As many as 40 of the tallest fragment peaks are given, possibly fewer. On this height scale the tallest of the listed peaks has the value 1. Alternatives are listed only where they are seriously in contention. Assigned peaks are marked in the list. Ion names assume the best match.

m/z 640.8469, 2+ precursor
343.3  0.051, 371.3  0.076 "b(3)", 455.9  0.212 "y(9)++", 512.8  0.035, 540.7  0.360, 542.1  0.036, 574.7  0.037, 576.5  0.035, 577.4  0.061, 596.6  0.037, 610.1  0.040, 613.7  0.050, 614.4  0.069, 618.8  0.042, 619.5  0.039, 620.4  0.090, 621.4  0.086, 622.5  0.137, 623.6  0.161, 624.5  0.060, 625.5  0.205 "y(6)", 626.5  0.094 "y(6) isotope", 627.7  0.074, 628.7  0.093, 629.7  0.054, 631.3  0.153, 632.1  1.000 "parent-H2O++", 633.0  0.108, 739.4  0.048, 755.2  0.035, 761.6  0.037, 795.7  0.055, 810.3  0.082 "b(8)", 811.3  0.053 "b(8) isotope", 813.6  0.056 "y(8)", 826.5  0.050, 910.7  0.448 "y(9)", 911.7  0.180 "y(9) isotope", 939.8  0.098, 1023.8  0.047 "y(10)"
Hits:
  QEIPSTPGQPVK - 0.99
Formula: C56H93N15O19 | Monoisotopic mass: 1279.6772 Da | Error: +1.6 ppm | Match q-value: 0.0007 | Observed mass: 1279.679 Da | Order not shown by the fragments: Q1-E2, S5-T6, P7-G8, Q9-K12

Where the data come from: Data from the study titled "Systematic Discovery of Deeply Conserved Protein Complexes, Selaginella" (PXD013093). The biological source of the sample is Selaginella moellendorffii. Recorded for this sample: run type: fraction series; material: green tissue; extract: native protein extract, size exclusion chromatography; fraction: SEC fraction 26. Peptides were generated by digestion with trypsin. Analysis was carried out on Orbitrap Fusion Lumos. Fragment masses are of low resolution, good to about 0.5 m/z.